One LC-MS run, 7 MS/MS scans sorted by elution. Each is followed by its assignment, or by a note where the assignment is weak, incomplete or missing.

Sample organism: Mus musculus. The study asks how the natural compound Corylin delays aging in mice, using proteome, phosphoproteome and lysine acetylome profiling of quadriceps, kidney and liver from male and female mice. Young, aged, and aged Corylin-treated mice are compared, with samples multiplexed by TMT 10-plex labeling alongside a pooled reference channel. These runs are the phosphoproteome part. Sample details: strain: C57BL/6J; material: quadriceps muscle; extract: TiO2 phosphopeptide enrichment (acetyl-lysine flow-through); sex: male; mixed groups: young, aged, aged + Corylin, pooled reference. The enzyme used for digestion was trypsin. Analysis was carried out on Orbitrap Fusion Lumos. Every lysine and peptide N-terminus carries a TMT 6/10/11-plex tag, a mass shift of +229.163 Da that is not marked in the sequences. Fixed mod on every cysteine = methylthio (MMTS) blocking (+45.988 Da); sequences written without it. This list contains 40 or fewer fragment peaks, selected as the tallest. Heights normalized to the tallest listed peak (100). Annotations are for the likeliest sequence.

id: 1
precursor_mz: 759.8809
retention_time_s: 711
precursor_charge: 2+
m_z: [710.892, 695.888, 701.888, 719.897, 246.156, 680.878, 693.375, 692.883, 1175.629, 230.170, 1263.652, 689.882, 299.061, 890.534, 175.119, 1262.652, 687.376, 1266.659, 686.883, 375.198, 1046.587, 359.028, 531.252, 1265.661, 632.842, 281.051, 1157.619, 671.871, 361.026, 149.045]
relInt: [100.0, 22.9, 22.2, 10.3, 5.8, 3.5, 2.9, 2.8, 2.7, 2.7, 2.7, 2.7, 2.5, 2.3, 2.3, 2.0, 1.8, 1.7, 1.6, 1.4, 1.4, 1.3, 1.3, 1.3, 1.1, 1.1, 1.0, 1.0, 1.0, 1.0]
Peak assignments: y1 +R at 175.119; y2 +A at 246.156; y3 +E at 375.198; b4 at 890.534; y5-H3PO4 at 531.252; b6-H3PO4 at 1046.587; b7-H3PO4 at 1175.629; prec-H3PO4^2 at 710.892; tag ion at 230.170
Interpretation: SSKES[Phospho]SEAR (toss-up, 50%) or SSKESS[Phospho]EAR (toss-up, 50%)
Too few site-determining ions to place the modification firmly.
Observed mass: 1517.747 Da

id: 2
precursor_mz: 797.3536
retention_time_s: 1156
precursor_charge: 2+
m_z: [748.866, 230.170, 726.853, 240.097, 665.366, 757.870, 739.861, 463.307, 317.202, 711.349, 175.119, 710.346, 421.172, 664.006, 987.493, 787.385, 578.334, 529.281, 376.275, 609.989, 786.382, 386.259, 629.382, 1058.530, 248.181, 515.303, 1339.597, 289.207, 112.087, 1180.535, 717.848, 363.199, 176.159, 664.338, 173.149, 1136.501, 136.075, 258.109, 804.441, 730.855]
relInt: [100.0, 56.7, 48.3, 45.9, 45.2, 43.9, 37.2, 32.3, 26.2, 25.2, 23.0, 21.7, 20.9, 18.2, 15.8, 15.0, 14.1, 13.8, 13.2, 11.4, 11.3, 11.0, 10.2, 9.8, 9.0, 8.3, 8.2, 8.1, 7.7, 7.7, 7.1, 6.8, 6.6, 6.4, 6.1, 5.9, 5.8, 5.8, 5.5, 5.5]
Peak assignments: y1 +R at 175.119; y3 +ST at 363.199; y6 +PSY at 710.346; b1 +S at 317.202; b3 +PD at 529.281; b6-H3PO4 at 786.382; a1 at 289.207; a2 at 386.259; imm. R-NH3 at 112.087; imm. Y at 136.075; tag ion at 230.170
Interpretation: SPDSTS[Phospho]PSYSTR (toss-up, 40%) or SPDS[Phospho]TSPSYSTR (long shot, 35%) or SPDST[Phospho]SPSYSTR (long shot, 15%)
Too few site-determining ions to place the modification firmly.
Observed mass: 1592.693 Da

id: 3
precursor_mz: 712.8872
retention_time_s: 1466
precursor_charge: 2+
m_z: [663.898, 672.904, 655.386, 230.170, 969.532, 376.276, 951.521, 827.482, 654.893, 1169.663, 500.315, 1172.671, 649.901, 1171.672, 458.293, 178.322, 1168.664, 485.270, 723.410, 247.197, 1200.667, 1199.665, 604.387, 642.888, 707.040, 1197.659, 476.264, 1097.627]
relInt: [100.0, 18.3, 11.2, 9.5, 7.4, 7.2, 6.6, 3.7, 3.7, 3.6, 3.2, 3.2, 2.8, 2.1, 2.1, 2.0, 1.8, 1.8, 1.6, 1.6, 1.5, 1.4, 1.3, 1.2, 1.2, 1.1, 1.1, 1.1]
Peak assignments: y1 +K at 376.276; y3 +LD at 604.387; b2 +NR at 500.315; y6-H3PO4 at 827.482; b5-H3PO4 at 723.410; b7-H3PO4 at 951.521; b7-H3PO4^2 at 476.264; prec-H3PO4^2 at 663.898; tag ion at 230.170
Interpretation: NRPGS[Phospho]LDK (very likely, 90%)
Monoisotopic mass: 1423.7590 Da
Observed mass: 1423.760 Da

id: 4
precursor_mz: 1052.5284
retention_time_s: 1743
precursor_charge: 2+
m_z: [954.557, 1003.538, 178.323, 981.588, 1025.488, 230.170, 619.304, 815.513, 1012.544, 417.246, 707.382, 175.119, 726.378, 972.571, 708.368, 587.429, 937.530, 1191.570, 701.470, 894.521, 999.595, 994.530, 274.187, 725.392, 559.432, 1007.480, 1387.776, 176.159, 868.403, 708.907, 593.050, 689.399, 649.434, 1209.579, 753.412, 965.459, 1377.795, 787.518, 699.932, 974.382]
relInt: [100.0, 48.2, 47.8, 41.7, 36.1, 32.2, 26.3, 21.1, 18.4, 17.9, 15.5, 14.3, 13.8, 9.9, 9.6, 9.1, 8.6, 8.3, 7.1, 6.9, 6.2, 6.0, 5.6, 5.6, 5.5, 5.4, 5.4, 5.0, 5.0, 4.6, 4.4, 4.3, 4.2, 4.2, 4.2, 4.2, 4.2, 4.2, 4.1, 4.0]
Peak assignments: y1 +R at 175.119; y3 +LE at 417.246; y5 +SD at 619.304; y9 at 1025.488; b1 +K at 587.429; b2 +N at 701.470; b3 +N at 815.513; y9-H2O at 1007.480; y11-H3PO4 at 1191.570; b5-H3PO4 at 981.588; b9-H3PO4 at 1387.776; a1 at 559.432; a3 at 787.518; prec-H3PO4^2 at 1003.538; tag ion at 230.170
Interpretation: KNNPS[Phospho]PPPDSDLER (near certain, 99%)
Monoisotopic mass: 2103.0403 Da
Observed mass: 2103.042 Da

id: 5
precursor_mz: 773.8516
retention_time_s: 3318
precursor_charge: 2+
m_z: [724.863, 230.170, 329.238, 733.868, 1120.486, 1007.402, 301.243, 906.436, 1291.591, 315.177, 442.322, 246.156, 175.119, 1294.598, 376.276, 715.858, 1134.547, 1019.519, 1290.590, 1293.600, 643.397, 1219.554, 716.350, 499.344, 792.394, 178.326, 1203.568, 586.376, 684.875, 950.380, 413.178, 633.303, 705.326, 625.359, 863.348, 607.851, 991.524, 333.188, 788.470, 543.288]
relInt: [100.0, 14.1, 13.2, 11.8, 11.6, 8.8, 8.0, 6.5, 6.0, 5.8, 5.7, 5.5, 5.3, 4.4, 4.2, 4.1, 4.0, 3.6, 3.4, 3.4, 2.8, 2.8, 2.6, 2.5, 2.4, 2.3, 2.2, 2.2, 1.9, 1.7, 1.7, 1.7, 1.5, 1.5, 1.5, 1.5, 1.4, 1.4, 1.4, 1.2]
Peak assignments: y1 +R at 175.119; y2 +A at 246.156; b1 +V at 329.238; b2 +I at 442.322; b3 +G at 499.344; b4 +S at 586.376; b5 +G at 643.397; b6 +C at 792.394; b7 +N at 906.436; b8 +L at 1019.519; b9 +D at 1134.547; y3-H3PO4 at 315.177; y5-H3PO4 at 543.288; y8-H3PO4 at 863.348; y9-H3PO4 at 950.380; y10-H3PO4 at 1007.402; y11-H3PO4 at 1120.486; b10-H3PO4 at 1203.568; a1 at 301.243; a8 at 991.524; prec-H3PO4^2 at 724.863; tag ion at 230.170
Interpretation: VIGSGCNLDS[Phospho]AR (near certain, 99%)
Monoisotopic mass: 1545.6884 Da
Observed mass: 1545.689 Da

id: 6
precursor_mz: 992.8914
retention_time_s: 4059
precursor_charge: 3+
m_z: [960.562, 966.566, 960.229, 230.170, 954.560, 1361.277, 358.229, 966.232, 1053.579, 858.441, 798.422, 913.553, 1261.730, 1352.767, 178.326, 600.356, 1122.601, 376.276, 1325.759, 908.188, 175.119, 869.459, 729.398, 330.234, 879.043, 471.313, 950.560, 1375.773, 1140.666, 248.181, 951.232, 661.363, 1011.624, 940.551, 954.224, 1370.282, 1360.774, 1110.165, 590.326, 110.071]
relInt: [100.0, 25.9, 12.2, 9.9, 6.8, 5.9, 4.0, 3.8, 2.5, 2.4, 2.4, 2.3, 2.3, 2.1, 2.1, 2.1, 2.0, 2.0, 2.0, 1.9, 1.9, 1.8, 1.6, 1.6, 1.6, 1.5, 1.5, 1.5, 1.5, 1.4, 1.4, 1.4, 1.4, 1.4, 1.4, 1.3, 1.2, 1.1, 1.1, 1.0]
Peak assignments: y1 +R at 175.119; y5 at 590.326; y6 +A at 661.363; y7 +H at 798.422; y8 +A at 869.459; y10 +AL at 1053.579; b1 +Q at 358.229; b2 +L at 471.313; b3 +E at 600.356; b4 +E at 729.398; b5 +E at 858.441; b9^2 at 879.043; y11-H3PO4 at 1122.601; b10-H3PO4^2 at 913.553; a1 at 330.234; prec-H3PO4^3 at 960.229; imm. H at 110.071; tag ion at 230.170
Interpretation: QLEEEIKAKS[Phospho]ALAHALQSSR (near certain, 99%)
Monoisotopic mass: 2975.6414 Da
Observed mass: 2975.652 Da

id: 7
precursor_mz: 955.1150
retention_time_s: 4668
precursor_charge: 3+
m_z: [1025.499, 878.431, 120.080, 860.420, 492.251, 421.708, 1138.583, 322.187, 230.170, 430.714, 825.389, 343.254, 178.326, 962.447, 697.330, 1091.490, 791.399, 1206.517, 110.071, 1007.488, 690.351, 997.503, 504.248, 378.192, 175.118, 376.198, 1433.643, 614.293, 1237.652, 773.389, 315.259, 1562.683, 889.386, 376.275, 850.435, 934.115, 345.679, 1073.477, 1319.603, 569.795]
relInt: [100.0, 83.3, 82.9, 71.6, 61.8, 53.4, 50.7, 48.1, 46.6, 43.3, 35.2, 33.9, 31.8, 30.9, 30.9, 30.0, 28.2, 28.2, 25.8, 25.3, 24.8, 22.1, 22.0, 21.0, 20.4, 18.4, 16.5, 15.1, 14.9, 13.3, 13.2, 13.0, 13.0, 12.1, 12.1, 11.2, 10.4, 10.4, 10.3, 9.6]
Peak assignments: y1 +R at 175.118; y2 +F at 322.187; y4 +YE at 614.293; y6 +QM[Oxidation] at 889.386; b1 +L at 343.254; b2 +C at 492.251; b4 +PT at 690.351; b5 +T at 791.399; b6 +S at 878.431; b7 +F at 1025.499; b8 +L at 1138.583; b9 +V at 1237.652; y5-CH4SO at 697.330; y6-CH4SO at 825.389; y7-CH4SO at 962.447; y8-CH4SO at 1091.490; y9-CH4SO at 1206.517; y10-CH4SO at 1319.603; y11-CH4SO at 1433.643; y12-CH4SO at 1562.683; b5-H2O at 773.389; b6-H2O at 860.420; b7-H2O at 1007.488; a1 at 315.259; a6 at 850.435; a7 at 997.503; imm. H at 110.071; imm. F at 120.080; tag ion at 230.170
Interpretation: LCPTTSFLVENLDEHQM[Oxidation]YEFR (near certain, 99%)
Monoisotopic mass: 2862.3230 Da
Observed mass: 2862.323 Da